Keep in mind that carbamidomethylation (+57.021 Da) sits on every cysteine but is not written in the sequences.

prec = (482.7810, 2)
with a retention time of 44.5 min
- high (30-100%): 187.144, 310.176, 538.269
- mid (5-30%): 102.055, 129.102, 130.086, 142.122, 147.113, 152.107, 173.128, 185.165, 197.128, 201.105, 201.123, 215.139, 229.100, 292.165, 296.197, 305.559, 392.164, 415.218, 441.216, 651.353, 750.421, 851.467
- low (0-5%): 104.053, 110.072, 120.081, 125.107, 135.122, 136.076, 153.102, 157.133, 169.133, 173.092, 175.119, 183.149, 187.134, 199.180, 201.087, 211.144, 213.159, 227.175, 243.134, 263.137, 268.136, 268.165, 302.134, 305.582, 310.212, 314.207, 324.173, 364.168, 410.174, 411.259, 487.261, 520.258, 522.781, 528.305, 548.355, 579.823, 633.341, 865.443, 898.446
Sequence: ITVLPMYK (99%)
Modifications: none
Chemical formula: C46H77N9O11S
Calculated mass: 963.5463 Da
Precursor error: +1.2 ppm
Cleavages seen: 7 of 7
Organism: Mus musculus
Peptide ends: one end was not made by the enzyme
Residues the ladder does not order: none
Peak annotations:
538.269,y4
187.144,a2
310.176,y2
215.139,b2
197.128,b2-18
851.467,y7
229.100,internal PM
651.353,y5
392.164,internal PMY
750.421,y6
173.128,internal TV-28
129.102,y1-18
296.197,b3-18
147.113,y1
201.123,internal TV
441.216,y3
201.105,internal PM-28
292.165,y2-18
185.165,internal VL-28
130.086,y1-17
314.207,b3
520.258,y4-18
136.076,immonium Y
213.159,internal VL
104.053,immonium M
310.212,internal VLP
211.144,internal LP
183.149,internal LP-28
411.259,internal TVLP

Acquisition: Origin (species): Mus musculus. Conditions of this sample: treatment: pulsed SILAC heavy lysine diet. The protease here was trypsin. For these spectra the fragmentation method was HCD.